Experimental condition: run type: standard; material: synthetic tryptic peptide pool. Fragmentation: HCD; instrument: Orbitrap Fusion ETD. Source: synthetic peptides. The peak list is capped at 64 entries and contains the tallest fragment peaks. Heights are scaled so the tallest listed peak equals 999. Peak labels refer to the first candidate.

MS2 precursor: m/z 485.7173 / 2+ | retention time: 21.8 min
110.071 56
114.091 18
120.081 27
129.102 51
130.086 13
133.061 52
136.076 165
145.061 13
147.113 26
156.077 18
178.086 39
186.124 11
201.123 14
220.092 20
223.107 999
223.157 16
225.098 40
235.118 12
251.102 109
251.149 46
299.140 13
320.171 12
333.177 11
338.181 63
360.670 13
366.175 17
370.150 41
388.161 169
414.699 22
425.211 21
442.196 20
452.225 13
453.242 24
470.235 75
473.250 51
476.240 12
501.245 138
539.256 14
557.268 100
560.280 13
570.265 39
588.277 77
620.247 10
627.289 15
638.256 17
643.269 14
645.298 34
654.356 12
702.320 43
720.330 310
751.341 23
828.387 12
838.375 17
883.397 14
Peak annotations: y2 133.061; y3 220.092; y4 333.177; y5 470.235; y6 557.268; y7 720.330; y7^2 360.670; y8 883.397; y8^2 442.196; b2 251.102; b5 638.256; b6 751.341; b7 838.375; y5-H2O 452.225; y6-H2O 539.256; y7-H2O 702.320; b5-H2O 620.247; a2 223.107; int(SG) 145.061; int(LS) 201.123; int(HL-CO) 223.157; int(SH) 225.098; int(HL) 251.149; int(SHL-H2O) 320.171; int(SHL) 338.181; int(YSH-H2O) 370.150; int(YSH) 388.161; int(SHLS) 425.211; int(YSHL) 501.245; imm H 110.071; imm Y 136.076
Peptide candidates:
  SYYSHLSGG, 99%
Calculated monoisotopic mass: 969.4192 Da
Intensity explained: 82%
Bonds covered: 7 of 8
Precursor neutral mass: 969.420 Da
Peptide ends: one end was not made by the enzyme
Stretches of unproven order: none